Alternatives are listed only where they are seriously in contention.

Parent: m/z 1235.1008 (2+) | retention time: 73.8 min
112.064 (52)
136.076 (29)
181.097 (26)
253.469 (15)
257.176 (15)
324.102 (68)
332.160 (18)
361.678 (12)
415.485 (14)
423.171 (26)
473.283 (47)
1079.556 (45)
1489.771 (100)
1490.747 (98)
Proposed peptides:
1. YC[Carbamidomethyl]VINTDNPEALC[Carbamidomethyl]SFLVQLGR	strong
Modifications: carbamidomethylation on C2 and carbamidomethylation on C13
Chemical formula: C107H169N29O34S2
Calculated monoisotopic mass: 2468.1828 Da
Share of listed intensity explained: 56%
Cleavages seen: 5 of 20
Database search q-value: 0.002
Protein: DUF2179 domain-containing protein (TPE_0239, S5ZRR8)
Location: 199-219
Fragment matches: 1489.771 y13 | 324.102 b2 | 473.283 y4 | 1079.556 y9 | 136.076 immonium Y | 423.171 b3

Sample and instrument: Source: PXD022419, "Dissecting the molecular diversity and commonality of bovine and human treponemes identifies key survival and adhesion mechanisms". Proteolysis was carried out with trypsin. Data acquired on Q Exactive.